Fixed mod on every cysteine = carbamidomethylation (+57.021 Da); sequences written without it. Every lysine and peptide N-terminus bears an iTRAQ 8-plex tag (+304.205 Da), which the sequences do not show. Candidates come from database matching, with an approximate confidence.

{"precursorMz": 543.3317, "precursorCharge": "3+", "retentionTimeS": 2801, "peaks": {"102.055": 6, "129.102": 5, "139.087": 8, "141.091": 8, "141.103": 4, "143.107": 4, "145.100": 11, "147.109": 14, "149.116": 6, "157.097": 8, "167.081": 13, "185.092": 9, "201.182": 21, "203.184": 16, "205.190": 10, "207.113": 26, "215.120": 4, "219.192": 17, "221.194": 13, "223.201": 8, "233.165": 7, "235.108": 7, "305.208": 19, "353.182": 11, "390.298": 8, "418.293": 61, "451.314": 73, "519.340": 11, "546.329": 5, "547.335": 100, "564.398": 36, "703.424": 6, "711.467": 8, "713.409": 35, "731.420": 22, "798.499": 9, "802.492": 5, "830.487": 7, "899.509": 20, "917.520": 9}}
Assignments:
immonium E: 102.055
internal PS-CO: 157.097
internal PS-H2O: 167.081
internal PS: 185.092
internal SF-CO: 207.113
internal SF: 235.108
intact tag: 305.208
a1: 390.298
b1: 418.293
y1: 451.314
a2: 519.340
b2: 547.335
y2: 564.398
a4: 703.424
y3: 711.467
b4-H2O: 713.409
b4: 731.420
y4: 798.499
a5: 802.492
b5: 830.487
b6-H2O: 899.509
b6: 917.520
Ranked matches:
#1 IEPSVSFLK - very high
Mods: only the fixed ones | Molecular formula: C62[13C]14H126N16[15N]2O20 | Calculated monoisotopic mass: 1626.9806 Da | Precursor error: -4.5 ppm | Matched intensity: 74% | Bonds covered: 7 of 8 | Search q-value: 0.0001

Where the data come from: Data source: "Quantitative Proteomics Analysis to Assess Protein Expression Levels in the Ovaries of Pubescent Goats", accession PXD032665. The sample material stems from Capra hircus. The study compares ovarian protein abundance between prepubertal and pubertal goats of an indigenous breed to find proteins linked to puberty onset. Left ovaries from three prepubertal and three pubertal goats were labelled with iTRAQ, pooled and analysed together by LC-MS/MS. Sample conditions: strain: Anhui white goat; material: ovary; itraq mix: prepubertal and pubertal ovaries. Digestion protease: trypsin. Measured on Q Exactive HF.